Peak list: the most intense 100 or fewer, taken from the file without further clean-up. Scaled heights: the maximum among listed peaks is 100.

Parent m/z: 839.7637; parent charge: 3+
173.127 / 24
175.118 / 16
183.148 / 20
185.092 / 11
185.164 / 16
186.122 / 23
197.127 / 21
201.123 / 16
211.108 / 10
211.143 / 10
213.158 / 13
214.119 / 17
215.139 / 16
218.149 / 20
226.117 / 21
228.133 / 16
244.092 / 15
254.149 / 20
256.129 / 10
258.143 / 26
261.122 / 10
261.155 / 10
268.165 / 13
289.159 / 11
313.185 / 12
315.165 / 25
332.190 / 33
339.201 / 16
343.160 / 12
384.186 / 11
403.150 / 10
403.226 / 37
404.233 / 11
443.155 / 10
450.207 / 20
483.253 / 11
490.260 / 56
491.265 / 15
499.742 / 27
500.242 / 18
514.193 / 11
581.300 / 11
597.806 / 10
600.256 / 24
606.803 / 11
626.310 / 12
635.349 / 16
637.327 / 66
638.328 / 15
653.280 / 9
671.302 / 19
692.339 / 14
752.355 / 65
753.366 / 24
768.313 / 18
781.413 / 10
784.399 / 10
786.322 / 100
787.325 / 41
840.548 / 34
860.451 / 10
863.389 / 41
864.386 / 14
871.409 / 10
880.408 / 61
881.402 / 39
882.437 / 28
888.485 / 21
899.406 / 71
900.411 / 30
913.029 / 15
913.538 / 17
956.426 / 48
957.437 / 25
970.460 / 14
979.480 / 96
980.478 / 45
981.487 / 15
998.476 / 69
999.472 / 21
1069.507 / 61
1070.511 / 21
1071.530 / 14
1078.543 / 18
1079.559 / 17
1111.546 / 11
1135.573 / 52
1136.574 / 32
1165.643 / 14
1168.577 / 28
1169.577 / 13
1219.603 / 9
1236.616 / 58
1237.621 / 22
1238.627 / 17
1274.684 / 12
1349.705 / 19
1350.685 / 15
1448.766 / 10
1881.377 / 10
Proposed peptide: VAPAGSATDADIVITGVVQDFSANAK
ID confidence: almost certain
Elemental formula: C109H177N29O39
Bond coverage: 17 of 25
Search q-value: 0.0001
Protein: Lipoprotein (NITMOv2_0584, A0A0K2G7W4)
Residues: 110-135
Protein's organism: Nitrospira moscoviensis
Stretches of unproven order: V1-P3, G5-S6, A7-D11, A25-K26
Peak assignments:
int. IV-CO 185.164
int. IT-H2O 197.127
y2-NH3+ 201.123
int. IV 213.158
int. IT 215.139
y2+ 218.149
int. PAG 226.117
int. VQ 228.133
int. QD 244.092
int. TGV 258.143
b3+ 268.165
y3-NH3+ 315.165
y3+ 332.190
b4+ 339.201
int. VQD 343.160
int. PAGSA 384.186
y4+ 403.226
y4+ isotope 404.233
b6+ 483.253
y5+ 490.260
y5+ isotope 491.265
y6+ 637.327
y6+ isotope 638.328
y7+ 752.355
y8-NH3+ 863.389
y8-NH3+ isotope 864.386
y8+ 880.408
b11+ 956.426
b11+ isotope 957.437
y9+ 979.480
y9+ isotope 980.478
y9+ 2nd isotope 981.487
b12+ 1069.507
b12+ isotope 1070.511
y10+ 1078.543
y11+ 1135.573
y11+ isotope 1136.574
b13+ 1168.577
b13+ isotope 1169.577
y12+ 1236.616
y12+ isotope 1237.621
y12+ 2nd isotope 1238.627
y13+ 1349.705
y14+ 1448.766

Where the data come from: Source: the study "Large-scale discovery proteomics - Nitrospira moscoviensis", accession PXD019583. The analysed material came from Nitrospira moscoviensis. Experimental condition: run type: fraction series; strain: M-1; genome: NZ_CP011801.1; material: cells; medium: NOB mineral salts medium with nitrite; setting: membrane bioreactor, steady state; extract: soluble protein fraction, high pH reversed-phase fractionated; fraction: high pH fraction 7. The peptides result from digestion with trypsin. The instrument was Q Exactive.